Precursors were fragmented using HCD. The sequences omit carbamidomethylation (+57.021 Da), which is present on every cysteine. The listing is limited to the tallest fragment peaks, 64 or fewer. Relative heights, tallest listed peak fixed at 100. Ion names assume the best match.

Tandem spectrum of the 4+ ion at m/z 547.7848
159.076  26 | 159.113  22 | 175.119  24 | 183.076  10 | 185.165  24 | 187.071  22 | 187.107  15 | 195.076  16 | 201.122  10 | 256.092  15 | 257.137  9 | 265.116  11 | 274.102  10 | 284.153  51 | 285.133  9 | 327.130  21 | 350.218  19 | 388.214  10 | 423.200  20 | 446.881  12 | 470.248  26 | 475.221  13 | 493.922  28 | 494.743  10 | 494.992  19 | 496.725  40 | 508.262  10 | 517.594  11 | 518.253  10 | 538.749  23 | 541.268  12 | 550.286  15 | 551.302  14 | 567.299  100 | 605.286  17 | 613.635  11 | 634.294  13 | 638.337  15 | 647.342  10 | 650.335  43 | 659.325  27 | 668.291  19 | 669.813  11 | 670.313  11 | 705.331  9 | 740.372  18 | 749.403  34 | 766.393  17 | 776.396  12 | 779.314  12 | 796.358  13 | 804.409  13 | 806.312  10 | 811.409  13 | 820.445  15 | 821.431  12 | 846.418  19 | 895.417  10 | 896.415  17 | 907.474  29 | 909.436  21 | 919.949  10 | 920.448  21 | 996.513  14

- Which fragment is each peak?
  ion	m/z
y5	567.30
y5²⁺	284.15
b13³⁺	493.92
y18³⁺	659.33
y4	470.25
a2	185.17
y1	175.12
y17²⁺+i	920.45
y16²⁺	846.42
y18⁴⁺+i	494.99
b3	350.22
b13²⁺	740.37
y8	766.39
y6	638.34
b15²⁺	811.41
b14³⁺	517.59
y17³⁺	613.64
b11²⁺	647.34
y18⁴⁺	494.74
y17²⁺	919.95

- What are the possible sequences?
  1. VLHFYVRPSGHEGAAPGHTR - 99%